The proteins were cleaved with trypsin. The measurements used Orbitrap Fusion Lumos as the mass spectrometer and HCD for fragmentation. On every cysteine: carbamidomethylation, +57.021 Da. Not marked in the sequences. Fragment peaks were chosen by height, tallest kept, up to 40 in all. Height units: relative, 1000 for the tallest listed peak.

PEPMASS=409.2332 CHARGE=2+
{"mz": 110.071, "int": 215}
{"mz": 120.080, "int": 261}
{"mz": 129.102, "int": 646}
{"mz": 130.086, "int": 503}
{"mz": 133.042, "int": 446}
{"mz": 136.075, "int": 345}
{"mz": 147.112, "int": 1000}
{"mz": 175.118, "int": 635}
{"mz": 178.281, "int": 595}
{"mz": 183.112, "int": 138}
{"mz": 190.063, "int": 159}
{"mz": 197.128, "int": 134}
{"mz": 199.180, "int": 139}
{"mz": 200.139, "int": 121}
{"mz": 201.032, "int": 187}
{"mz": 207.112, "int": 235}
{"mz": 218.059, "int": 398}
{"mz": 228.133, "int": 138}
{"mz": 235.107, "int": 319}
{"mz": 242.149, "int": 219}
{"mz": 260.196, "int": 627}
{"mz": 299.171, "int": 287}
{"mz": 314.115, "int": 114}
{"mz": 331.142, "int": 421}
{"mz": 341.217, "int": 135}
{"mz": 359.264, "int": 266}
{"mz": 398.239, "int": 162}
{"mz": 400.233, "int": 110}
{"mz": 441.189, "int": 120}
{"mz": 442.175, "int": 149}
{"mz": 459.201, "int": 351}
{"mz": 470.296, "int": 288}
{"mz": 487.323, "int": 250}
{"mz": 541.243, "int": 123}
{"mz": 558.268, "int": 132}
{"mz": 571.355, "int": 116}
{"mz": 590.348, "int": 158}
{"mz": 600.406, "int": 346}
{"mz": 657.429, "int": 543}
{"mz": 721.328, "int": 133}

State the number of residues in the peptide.
7 residues in total.

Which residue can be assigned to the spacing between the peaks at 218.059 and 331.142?
Observed 113.083, residue mass 113.084, matched to leucine or isoleucine (L/I).

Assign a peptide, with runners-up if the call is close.
CGLQVLK (0.99)

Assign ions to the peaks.
129.102 = y1-H2O, 130.086 = y1-NH3, 133.042 = a1, 147.112 = y1, 190.063 = a2, 200.139 = internal-QV-CO, 218.059 = b2, 228.133 = internal-QV, 242.149 = internal-LQ, 260.196 = y2, 299.171 = internal-GLQ, 331.142 = b3, 341.217 = internal-LQV, 359.264 = y3, 398.239 = internal-GLQV, 441.189 = b4-H2O, 442.175 = b4-NH3, 459.201 = b4, 470.296 = y4-NH3, 487.323 = y4, 541.243 = b5-NH3, 558.268 = b5, 600.406 = y5, 657.429 = y6

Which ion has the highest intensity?
m/z 147.112 represents y1, namely the last residue (K), charge 1+.

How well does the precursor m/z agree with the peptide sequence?
Against the calculated m/z of 409.2337, the error is -1.1 ppm.